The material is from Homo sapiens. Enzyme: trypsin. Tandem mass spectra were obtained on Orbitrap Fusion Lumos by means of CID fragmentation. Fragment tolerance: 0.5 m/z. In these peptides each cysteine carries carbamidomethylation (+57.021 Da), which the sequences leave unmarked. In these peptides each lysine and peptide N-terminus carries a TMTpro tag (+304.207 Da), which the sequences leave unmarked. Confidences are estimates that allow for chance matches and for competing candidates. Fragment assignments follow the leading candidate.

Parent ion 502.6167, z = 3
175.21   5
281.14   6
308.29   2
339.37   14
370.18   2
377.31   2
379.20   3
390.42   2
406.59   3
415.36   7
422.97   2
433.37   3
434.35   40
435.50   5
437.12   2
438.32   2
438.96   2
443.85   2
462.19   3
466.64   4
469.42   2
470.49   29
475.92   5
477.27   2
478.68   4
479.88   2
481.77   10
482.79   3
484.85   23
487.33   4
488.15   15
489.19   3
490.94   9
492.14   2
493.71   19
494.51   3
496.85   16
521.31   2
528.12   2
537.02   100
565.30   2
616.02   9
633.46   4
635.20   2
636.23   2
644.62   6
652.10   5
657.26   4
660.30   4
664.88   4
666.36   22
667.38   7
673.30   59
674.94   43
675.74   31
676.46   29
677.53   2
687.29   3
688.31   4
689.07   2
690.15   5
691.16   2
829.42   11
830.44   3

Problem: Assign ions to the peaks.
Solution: 175.21 -> y1, 633.46 -> y5, 829.42 -> y7, 415.36 -> y7(2+), 493.71 -> y8(2+), 537.02 -> y9(2+), 434.35 -> b1, 339.37 -> b3(2+), 616.02 -> b8(2+), 666.36 -> b9(2+), 487.33 -> y4-H2O, 496.85 -> precursor-H2O(3+), 435.50 -> b1+i, 830.44 -> y7+i

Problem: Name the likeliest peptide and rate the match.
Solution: ESRPVQQTTR
Confidence: almost certain, 98%

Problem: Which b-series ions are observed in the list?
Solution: b1, b3, b8 and b9.

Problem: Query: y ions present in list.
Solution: y1, y5, y7, y8 and y9.